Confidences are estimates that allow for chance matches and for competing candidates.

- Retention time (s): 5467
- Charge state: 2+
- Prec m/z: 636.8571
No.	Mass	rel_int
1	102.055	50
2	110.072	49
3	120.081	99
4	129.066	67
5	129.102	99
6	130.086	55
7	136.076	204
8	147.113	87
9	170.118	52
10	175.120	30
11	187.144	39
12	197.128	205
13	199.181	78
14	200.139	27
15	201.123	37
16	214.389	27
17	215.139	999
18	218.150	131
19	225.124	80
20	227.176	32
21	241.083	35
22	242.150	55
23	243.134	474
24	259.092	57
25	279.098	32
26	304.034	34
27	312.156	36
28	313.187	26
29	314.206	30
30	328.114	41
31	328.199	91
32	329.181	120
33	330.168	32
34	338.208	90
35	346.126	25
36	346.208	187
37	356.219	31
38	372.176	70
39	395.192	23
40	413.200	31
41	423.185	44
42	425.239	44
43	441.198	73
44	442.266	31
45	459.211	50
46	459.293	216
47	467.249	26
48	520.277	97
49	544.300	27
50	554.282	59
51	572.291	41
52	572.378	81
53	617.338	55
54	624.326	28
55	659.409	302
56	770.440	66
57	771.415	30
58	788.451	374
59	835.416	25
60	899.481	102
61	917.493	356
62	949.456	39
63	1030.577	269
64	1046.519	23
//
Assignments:
ion	m/z
y1 +K	147.113
y2 +A	218.150
y3 +Q	346.208
y4 +L	459.293
y5 +L	572.378
y6 +S	659.409
y7 +E	788.451
y8 +E	917.493
y9 +L	1030.577
b2 +EI	243.134
b3 +L	356.219
y1-H2O	129.102
y1-NH3	130.086
y2-H2O	200.139
y2-NH3	201.123
y3-H2O	328.199
y3-NH3	329.181
y4-NH3	442.266
y7-H2O	770.440
y8-H2O	899.481
b2-H2O	225.124
b3-H2O	338.208
b4-H2O	467.249
a1	102.055
a2	215.139
internal IL-CO	199.181
internal IL	227.176
internal EE-H2O	241.083
internal LQ	242.150
internal EE	259.092
internal ESL-H2O	312.156
internal LQA	313.187
internal SLL	314.206
internal EES-H2O	328.114
internal ESL	330.168
internal EES	346.126
internal LEE	372.176
internal LEES	459.211
Likeliest peptide: EILEESLLQAK (prob. 99%)
Elemental formula: C56H97N13O20
Backbone bonds with an ion: 9 of 10
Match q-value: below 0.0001
Protein's organism: Helicobacter cinaedi
Measured neutral mass: 1271.700 Da

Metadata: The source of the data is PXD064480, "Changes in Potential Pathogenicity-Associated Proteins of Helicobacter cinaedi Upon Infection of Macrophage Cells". Derived from Helicobacter cinaedi CCUG 18818 = ATCC BAA-847. Experimental condition: strain: ATCC BAA-847. Digestion of the proteins employed trypsin. Instrument: Q Exactive HF.